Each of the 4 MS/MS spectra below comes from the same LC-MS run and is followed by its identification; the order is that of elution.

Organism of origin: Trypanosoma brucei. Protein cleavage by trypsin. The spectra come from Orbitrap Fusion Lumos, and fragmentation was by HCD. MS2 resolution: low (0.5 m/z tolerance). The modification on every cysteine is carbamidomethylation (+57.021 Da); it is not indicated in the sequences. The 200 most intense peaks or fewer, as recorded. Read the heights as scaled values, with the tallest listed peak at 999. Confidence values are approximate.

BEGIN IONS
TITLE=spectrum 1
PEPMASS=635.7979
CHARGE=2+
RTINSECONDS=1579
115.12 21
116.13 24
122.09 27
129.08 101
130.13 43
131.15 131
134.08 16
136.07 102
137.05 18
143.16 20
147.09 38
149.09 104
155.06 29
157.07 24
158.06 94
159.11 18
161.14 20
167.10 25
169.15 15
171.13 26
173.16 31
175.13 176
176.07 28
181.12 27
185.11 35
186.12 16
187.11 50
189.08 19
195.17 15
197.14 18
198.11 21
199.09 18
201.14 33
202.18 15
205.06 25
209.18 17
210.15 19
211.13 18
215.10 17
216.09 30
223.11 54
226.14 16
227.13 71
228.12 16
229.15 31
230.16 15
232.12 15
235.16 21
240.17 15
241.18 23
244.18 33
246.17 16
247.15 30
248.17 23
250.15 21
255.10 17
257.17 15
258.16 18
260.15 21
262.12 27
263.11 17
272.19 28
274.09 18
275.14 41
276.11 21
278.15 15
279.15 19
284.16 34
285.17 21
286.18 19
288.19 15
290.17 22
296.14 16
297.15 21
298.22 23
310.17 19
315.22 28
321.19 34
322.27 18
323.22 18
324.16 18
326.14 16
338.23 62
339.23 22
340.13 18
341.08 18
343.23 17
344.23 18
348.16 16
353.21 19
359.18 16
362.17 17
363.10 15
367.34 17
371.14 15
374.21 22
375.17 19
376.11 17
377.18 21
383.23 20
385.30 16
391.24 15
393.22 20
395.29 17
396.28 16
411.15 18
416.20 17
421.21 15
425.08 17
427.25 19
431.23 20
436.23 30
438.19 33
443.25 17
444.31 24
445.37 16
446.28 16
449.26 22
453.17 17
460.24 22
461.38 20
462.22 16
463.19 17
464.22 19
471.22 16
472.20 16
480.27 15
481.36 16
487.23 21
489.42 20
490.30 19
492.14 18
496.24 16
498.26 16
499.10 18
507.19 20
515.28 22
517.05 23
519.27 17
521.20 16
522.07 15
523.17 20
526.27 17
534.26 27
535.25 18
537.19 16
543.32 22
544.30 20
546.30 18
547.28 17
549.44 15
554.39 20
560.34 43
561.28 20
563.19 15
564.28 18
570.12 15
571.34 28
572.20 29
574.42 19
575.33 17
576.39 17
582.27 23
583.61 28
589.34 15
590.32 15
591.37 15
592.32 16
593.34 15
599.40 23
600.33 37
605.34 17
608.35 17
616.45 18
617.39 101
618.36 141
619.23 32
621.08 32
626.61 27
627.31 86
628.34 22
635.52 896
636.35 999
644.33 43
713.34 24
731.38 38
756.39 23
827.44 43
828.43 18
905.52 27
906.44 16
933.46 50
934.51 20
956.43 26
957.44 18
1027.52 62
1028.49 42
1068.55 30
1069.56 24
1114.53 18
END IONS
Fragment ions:
175.13,y1
216.09,a2
226.14,b2-18
227.13,b2-17
244.18,b2
272.19,y2
297.15,b3-18
315.22,b3
427.25,b4-17
444.31,b4
713.34,y5
827.44,y6
828.43,y6 M+1
956.43,y7
957.44,y7 M+1
1027.52,y8
1028.49,y8 M+1
Shortlist:
1) ENAENFFFPR (99%)
Bonds covered: 6 of 9; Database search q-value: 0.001; Source protein: CSD domain-containing protein (Tb07.6C8.200, Q57UC8); Location: 88-97; Precursor neutral mass: 1269.581 Da; Residues whose order the peaks leave open: E1-N2

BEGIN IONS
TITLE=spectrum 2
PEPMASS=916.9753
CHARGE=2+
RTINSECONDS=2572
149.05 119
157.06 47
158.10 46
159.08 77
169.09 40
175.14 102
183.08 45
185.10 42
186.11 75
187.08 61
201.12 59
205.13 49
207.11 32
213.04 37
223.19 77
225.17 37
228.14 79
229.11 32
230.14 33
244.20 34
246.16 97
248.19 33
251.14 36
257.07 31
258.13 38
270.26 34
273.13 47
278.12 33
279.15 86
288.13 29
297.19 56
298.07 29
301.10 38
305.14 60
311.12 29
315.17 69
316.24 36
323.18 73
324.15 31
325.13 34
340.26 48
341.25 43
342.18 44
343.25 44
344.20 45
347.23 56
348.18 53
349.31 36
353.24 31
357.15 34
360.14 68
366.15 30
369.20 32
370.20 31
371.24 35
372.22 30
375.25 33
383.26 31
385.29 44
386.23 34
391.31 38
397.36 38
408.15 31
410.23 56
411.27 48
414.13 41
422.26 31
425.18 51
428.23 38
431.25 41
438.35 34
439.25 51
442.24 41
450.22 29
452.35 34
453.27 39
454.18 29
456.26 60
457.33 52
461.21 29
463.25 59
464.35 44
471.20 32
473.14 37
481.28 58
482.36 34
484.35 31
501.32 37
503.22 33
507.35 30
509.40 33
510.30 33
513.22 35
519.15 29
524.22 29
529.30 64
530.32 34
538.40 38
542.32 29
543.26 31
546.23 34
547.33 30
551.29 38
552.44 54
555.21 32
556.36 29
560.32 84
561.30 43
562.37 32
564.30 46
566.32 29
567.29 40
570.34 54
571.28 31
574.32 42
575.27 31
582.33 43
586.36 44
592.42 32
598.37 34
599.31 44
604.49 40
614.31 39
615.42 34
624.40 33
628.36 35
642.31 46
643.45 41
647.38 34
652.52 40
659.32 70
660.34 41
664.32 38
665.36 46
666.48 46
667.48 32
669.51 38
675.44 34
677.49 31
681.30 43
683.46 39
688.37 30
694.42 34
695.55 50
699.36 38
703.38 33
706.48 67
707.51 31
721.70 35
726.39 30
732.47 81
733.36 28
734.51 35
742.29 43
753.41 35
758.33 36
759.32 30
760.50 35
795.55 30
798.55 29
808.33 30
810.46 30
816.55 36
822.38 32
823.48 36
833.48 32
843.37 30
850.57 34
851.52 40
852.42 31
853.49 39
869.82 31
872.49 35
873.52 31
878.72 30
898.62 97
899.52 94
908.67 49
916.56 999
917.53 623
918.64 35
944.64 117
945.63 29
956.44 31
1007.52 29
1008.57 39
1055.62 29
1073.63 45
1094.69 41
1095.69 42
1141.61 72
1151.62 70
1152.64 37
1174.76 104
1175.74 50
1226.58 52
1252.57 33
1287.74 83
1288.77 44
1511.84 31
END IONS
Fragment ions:
157.06,b2-18
159.08,W immonium
175.14,b2
246.16,b3 or y2
342.18,b4-18
347.23,y3
360.14,b4
546.23,b5
547.33,y5
604.49,y6
642.31,b6-17
659.32,b6
732.47,y7
733.36,y7 M+1
760.50,b7
944.64,y9
945.63,y9 M+1
1055.62,y10-18
1073.63,y10
1174.76,y11
1175.74,y11 M+1
1287.74,y12
1288.77,y12 M+1
Shortlist:
1) SSANWLTEPDKGTVTVK (99%)
Bonds covered: 10 of 16; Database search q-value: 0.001; Source protein: Uncharacterized protein (Tb06.5F5.940, Q583L9); Location: 4147-4163; Precursor neutral mass: 1831.936 Da; Residues whose order the peaks leave open: A3-N4, P9-D10, T13-V14, T15-K17

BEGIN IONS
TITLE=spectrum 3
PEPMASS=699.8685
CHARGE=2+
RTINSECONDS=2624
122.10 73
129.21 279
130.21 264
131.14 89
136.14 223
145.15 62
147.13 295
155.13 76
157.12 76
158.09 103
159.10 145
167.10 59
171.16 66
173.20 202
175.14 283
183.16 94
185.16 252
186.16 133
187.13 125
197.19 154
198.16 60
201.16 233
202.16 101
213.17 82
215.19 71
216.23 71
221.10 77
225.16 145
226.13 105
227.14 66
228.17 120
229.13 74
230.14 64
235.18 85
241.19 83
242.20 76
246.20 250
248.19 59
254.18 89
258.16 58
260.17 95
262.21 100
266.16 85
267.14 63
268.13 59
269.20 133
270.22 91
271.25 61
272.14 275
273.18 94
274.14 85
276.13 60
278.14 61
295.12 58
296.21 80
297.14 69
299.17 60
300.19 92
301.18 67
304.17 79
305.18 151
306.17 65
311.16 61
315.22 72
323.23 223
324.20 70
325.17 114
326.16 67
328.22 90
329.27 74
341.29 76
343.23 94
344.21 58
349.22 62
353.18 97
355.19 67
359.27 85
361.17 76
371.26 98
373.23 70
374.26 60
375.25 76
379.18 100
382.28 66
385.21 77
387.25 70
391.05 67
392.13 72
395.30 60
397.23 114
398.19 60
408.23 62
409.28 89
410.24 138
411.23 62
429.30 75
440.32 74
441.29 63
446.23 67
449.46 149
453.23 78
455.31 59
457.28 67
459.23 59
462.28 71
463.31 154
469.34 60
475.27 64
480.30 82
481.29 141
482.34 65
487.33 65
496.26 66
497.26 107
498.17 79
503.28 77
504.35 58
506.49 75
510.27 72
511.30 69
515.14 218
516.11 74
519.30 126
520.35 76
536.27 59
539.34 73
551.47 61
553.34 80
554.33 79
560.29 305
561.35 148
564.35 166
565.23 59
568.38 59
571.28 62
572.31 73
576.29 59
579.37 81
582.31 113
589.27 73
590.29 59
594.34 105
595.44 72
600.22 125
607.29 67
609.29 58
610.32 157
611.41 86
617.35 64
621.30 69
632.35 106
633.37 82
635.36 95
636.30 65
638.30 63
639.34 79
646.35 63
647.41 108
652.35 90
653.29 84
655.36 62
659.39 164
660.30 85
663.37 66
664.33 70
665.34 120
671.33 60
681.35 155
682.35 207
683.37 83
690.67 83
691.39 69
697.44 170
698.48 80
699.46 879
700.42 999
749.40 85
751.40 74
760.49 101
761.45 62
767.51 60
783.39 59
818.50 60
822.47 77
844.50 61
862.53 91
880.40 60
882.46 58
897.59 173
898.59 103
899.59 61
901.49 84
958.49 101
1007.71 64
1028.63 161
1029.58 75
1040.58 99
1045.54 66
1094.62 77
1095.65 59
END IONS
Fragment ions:
147.13,y1
173.20,a2
183.16,b2-18
201.16,b2
228.17,y2-18
246.20,y2
254.18,b3-18
272.14,b3
341.29,y3-18
353.18,b4-18
359.27,y3
371.26,b4
449.46,y7(2+)
519.30,y4
564.35,y9(2+)
621.30,b6-18
632.35,y5
635.36,y11(2+)
639.34,b6
749.40,b7-18
760.49,y6
761.45,y6 M+1
880.40,b8
897.59,y7
898.59,y7 M+1
1028.63,y8
1029.58,y8 M+1
1040.58,b9
Shortlist:
1) EAAVMHQLCLVK (99%)
Bonds covered: 11 of 11; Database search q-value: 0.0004; Precursor neutral mass: 1397.722 Da; Residues whose order the peaks leave open: none

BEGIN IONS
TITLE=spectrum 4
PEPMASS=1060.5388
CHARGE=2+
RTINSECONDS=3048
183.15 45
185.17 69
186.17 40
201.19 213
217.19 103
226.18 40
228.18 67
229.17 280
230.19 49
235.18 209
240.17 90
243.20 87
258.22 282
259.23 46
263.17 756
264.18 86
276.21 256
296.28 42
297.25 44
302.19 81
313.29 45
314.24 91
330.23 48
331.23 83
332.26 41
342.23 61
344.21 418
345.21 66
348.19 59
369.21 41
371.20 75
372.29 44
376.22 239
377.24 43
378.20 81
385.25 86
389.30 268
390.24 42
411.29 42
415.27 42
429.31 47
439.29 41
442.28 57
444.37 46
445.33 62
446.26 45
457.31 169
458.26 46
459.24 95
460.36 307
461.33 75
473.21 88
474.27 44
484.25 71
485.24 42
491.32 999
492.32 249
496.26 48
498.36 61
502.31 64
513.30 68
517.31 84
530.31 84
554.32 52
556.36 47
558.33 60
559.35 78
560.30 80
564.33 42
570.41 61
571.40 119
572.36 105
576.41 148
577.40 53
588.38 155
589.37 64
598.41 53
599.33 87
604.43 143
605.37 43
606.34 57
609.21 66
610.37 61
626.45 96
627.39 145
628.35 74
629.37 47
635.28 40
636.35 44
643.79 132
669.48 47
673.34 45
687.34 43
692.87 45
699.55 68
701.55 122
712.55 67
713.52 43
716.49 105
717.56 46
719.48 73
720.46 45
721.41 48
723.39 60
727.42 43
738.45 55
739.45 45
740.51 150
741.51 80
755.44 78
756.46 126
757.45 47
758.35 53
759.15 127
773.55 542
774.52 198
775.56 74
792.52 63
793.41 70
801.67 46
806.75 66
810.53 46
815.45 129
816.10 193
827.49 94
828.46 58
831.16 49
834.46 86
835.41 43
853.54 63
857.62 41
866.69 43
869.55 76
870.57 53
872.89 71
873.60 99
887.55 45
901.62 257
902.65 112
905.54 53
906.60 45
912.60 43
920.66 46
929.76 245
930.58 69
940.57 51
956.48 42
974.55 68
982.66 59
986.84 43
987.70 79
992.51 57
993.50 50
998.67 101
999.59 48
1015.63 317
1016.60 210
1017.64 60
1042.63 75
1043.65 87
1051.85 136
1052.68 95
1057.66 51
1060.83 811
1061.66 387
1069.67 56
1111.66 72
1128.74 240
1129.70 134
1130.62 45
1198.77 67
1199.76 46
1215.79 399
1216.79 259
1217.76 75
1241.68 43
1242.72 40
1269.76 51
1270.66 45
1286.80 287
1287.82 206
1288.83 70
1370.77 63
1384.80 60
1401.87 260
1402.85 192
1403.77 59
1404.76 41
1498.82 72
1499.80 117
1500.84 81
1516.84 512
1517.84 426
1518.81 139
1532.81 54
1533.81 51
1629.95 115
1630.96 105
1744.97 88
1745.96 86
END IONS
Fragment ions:
235.18,a2
258.22,y2-18
263.17,b2
276.21,y2
348.19,a3
376.22,b3
377.24,b3 M+1
389.30,y3
390.24,y3 M+1
460.36,y4
461.33,y4 M+1
473.21,b4-18
491.32,b4
492.32,b4 M+1
570.41,y5-18
571.40,y5-17
576.41,a5
588.38,y5
589.37,y5 M+1
604.43,b5
605.37,b5 M+1
701.55,y13(2+)
716.49,y6
717.56,y6 M+1
719.48,b6
755.44,y7-18
756.46,y7-17
757.45,y7-17 M+1
759.15,y14(2+)
773.55,y7
774.52,y7 M+1
815.45,y15(2+)
834.46,b7
835.41,b7 M+1
887.55,b8-18
901.62,y8
902.65,y8 M+1
905.54,b8
929.76,y17(2+)
974.55,b9-18
992.51,b9
1015.63,y9
1016.60,y9 M+1
1051.85,precursor-18(2+)
1111.66,y10-17
1128.74,y10
1129.70,y10 M+1
1198.77,y11-17
1199.76,y11-17 M+1
1215.79,y11
1216.79,y11 M+1
1269.76,y12-17
1270.66,y12-17 M+1
1286.80,y12
1287.82,y12 M+1
1384.80,y13-17
1401.87,y13
1402.85,y13 M+1
1404.76,b13
1498.82,y14-18
1499.80,y14-17
1500.84,y14-17 M+1
1516.84,y14
1517.84,y14 M+1
1532.81,b14
1533.81,b14 M+1
1629.95,y15
1630.96,y15 M+1
1744.97,y16
1745.96,y16 M+1
Shortlist:
1) FDLDIDDASLNKGQQALEK (99%)
Bonds covered: 16 of 18; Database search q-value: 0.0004; Precursor neutral mass: 2119.063 Da; Residues whose order the peaks leave open: F1-D2, E18-K19